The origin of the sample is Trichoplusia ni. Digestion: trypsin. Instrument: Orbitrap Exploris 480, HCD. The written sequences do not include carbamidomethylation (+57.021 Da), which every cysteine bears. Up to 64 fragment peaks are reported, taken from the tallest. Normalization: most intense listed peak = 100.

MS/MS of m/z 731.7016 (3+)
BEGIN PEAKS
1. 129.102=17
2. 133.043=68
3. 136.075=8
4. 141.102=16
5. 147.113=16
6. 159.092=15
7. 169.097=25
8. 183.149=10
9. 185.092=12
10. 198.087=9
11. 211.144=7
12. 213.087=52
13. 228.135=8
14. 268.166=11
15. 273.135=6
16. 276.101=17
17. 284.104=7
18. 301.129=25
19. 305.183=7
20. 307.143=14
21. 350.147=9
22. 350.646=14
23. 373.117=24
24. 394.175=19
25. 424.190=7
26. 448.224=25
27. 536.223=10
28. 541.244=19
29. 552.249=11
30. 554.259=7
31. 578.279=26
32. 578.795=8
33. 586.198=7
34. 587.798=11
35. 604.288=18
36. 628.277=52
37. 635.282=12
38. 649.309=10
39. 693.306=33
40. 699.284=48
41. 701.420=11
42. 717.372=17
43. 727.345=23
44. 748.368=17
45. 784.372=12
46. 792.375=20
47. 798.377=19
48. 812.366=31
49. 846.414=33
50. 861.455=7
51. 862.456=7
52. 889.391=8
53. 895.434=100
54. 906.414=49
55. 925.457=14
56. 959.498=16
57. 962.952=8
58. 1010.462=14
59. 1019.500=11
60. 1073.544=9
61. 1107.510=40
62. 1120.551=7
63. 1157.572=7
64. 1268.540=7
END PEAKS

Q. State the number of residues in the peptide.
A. The peptide is 20 residues long.

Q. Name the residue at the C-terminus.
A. K, lysine.

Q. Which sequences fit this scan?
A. YHFGVLELNTLNVDGSEGTK, probability 0.99

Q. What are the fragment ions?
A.
y1-H2O: 129.10
Imm-Y: 136.08
y1: 147.11
a2: 273.14
b2: 301.13
y3: 305.18
y6: 578.28
b10-H2O 2+: 578.80
b10 2+: 587.80
b5: 604.29
y7: 693.31
b6: 717.37
y8: 792.38
b7: 846.41
y9-NH3: 889.39
y9: 906.41
b8: 959.50
y10: 1019.50
b9: 1073.54
y11: 1120.55
b10-NH3: 1157.57